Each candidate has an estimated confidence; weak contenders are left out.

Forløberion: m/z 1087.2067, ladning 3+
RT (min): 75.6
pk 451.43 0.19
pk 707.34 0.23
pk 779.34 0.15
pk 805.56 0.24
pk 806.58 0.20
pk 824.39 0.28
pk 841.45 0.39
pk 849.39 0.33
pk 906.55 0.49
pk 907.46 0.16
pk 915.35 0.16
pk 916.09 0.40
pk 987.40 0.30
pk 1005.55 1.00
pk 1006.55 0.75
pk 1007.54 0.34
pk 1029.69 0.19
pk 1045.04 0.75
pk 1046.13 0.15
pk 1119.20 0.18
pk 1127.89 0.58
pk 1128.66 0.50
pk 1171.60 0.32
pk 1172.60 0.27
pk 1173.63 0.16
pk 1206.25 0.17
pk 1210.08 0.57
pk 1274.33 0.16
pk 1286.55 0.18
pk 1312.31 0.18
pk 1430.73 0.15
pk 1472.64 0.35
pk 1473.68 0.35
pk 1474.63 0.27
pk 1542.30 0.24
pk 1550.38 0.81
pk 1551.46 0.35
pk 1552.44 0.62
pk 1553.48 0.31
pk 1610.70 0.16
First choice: unassigned

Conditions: Species of origin: Homo sapiens. Recorded for this sample: strain: neuroblastoma cell line expressing inducible ALK-BirA*; material: cells; extract: streptavidin pull-down of biotinylated proteins. Digestion was done with trypsin. Fragmentation by CID; spectra measured on Orbitrap Fusion Lumos. MS2 resolution: low (0.5 m/z tolerance).